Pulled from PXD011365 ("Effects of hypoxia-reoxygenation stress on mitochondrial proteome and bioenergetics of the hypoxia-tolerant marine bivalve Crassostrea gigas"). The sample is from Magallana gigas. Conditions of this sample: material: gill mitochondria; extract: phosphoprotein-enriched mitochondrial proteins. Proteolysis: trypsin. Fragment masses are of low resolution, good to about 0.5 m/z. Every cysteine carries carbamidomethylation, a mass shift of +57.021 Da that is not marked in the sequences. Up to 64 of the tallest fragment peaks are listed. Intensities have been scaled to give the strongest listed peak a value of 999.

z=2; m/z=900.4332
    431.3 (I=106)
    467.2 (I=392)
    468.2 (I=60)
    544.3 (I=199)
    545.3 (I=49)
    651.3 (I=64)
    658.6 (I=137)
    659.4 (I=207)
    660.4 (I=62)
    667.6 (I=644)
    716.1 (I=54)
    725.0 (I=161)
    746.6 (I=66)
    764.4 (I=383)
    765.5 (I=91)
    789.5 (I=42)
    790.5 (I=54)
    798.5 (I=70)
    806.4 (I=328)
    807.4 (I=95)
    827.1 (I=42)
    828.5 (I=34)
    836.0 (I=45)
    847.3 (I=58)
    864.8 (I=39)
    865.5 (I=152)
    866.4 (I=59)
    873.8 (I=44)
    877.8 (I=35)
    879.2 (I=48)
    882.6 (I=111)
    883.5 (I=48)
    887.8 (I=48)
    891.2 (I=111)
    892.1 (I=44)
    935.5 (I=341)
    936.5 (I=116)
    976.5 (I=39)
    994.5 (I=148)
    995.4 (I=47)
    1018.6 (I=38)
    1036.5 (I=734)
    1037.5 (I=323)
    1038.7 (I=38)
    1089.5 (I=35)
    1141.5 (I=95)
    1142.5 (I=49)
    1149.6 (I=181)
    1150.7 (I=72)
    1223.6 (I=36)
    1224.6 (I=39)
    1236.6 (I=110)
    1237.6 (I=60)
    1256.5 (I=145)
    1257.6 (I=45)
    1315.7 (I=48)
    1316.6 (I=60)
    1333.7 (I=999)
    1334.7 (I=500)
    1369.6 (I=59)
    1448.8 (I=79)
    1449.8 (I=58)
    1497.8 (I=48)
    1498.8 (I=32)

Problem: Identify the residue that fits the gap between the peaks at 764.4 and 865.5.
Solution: Between the peaks lies a gap of 101.1, matching threonine (T), for which the residue mass is 101.0.

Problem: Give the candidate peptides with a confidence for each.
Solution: FGFDPSLTEFDLQQR
Probability: 99%

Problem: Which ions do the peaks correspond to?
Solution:
y11: 1333.7
y8: 1036.5
y11^2: 667.6
y11 isotope: 1334.7
b4: 467.2
b7: 764.4
y7: 935.5
y6: 806.4
y8 isotope: 1037.5
y5: 659.4
y4: 544.3
y9: 1149.6
y12^2: 725.0
b8: 865.5
b9: 994.5
b11: 1256.5
y11-H2O^2: 658.6
y7 isotope: 936.5
precursor-H2O^2: 891.2
y10: 1236.6
y3: 431.3
y6 isotope: 807.4
b10: 1141.5
b7 isotope: 765.5
y12: 1448.8
y9 isotope: 1150.7
y13^2: 798.5
b6: 651.3
y5 isotope: 660.4
b4 isotope: 468.2
y10 isotope: 1237.6
y11-NH3: 1316.6
b12: 1369.6
b8 isotope: 866.4
y12 isotope: 1449.8
b10 isotope: 1142.5
y4 isotope: 545.3
b13: 1497.8
y11-H2O: 1315.7
b9 isotope: 995.4
b11 isotope: 1257.6
b9-H2O: 976.5
y8-H2O: 1018.6
b13 isotope: 1498.8

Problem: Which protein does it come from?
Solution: protein kinase C (A0A8W8KLA2), residues 26 to 40 (not unique: other genes encoding it, 1).

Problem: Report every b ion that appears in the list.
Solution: b4, b6, b7, b8, b9, b10, b11, b12 and b13.

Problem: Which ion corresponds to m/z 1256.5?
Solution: m/z 1256.5 is assigned as b11, that is, the first 11 residues (FGFDPSLTEFD), charge 1+.